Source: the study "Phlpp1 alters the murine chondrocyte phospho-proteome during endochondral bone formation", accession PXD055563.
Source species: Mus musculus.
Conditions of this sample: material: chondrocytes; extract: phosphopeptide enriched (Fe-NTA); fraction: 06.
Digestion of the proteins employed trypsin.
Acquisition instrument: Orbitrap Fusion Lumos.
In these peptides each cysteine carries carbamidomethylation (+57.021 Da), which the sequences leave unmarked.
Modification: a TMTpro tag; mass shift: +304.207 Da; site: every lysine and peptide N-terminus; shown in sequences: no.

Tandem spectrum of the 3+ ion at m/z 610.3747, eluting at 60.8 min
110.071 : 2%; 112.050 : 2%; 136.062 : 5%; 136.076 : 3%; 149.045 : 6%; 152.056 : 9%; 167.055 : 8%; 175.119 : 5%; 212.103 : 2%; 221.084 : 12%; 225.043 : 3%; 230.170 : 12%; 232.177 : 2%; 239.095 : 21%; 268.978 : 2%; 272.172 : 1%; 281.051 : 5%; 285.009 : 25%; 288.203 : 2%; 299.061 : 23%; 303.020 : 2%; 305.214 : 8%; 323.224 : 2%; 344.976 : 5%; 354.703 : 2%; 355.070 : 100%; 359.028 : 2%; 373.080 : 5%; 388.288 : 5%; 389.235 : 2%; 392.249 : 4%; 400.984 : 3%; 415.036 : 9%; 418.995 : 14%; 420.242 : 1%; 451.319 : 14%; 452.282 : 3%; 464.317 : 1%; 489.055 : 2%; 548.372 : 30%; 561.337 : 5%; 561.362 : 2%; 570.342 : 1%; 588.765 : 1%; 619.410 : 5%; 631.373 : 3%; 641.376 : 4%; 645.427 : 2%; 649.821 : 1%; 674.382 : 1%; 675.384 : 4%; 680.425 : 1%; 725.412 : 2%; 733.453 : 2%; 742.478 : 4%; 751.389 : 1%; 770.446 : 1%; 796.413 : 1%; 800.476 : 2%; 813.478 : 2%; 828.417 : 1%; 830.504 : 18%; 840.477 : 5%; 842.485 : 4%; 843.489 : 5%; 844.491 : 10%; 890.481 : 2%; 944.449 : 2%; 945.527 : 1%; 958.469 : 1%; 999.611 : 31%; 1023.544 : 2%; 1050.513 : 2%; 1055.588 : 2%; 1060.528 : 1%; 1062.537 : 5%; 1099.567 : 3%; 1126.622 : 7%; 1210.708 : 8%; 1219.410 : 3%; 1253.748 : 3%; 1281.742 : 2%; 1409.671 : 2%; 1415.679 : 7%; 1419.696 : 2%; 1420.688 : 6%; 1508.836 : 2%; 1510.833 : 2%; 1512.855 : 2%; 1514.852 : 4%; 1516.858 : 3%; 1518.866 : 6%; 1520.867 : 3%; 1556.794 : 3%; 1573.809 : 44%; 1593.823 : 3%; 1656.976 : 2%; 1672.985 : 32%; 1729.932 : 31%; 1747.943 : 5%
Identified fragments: y1 +K at 451.319, y2 +P at 548.372, y3 +A at 619.410, y4 +N at 733.453, y5 +P at 830.504, y6 +D at 945.527, b1 +F at 452.282, b3 +KD at 999.611, b5 +PN at 1210.708, b6 +A at 1281.742, b6++ at 641.376, y5-NH3 at 813.478, a6 at 1253.748, intact tag at 305.214
Interpretation: FKDPNAPK - almost certain, 99%
Modifications: only the fixed ones; Molecular formula: C66[13C]21H140N14[15N]6O21; Share of listed intensity explained: 19%; Backbone bonds with an ion: 7 of 7; Neutral mass: 1828.102 Da; Residues the ladder does not order: none